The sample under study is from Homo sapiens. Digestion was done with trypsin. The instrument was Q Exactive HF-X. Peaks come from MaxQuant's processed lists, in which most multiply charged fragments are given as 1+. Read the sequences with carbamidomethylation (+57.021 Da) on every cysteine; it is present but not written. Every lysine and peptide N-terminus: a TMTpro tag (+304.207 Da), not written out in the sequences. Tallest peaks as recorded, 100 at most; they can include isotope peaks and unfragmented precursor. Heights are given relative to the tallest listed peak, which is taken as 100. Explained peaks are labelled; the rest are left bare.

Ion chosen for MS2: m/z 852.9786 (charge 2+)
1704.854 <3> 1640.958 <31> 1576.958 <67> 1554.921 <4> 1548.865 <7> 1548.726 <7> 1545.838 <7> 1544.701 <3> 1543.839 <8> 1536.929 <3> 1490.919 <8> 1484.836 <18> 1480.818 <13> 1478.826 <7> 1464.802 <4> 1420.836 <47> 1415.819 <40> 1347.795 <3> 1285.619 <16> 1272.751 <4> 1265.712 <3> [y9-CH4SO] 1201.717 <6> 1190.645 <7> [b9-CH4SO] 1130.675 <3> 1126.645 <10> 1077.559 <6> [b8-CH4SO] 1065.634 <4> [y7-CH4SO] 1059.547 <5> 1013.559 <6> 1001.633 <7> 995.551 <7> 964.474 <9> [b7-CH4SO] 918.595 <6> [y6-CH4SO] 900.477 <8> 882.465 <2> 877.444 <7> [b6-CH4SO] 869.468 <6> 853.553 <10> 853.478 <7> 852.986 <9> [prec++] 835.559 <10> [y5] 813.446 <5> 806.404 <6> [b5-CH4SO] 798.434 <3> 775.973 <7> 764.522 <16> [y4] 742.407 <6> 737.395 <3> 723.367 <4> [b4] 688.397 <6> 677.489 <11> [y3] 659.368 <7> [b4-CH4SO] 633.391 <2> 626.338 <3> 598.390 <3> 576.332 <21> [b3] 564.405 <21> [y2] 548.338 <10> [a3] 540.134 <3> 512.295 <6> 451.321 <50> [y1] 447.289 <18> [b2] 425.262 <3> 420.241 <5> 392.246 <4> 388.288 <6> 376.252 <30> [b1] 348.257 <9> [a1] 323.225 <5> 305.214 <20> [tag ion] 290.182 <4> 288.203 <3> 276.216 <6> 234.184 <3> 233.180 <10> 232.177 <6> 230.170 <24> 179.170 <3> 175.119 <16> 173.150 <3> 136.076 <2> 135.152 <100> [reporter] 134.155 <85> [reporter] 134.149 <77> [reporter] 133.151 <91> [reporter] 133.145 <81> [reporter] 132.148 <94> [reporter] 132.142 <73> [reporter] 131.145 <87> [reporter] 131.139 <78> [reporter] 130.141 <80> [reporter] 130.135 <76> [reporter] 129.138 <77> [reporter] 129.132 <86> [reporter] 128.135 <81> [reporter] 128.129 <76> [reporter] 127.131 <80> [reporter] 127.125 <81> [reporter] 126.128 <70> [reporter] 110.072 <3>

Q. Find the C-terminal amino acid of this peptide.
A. K (lysine).

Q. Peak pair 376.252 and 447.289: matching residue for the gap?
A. A residue mass of 71.037, that of alanine (A), matches the observed gap of 71.037.

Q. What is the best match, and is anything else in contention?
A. AAEM[Oxidation]M[Oxidation]ASLLK (confidence 0.99)

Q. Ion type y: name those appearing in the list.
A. y1, y2, y3, y4 and y5.

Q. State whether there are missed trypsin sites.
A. Missed cleavages: none.

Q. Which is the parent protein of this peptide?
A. Kinesin-1 heavy chain (KIF5B, P33176), residues 551 to 560.

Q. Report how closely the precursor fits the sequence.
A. The theoretical m/z is 852.9796, which gives an error of -1.2 ppm.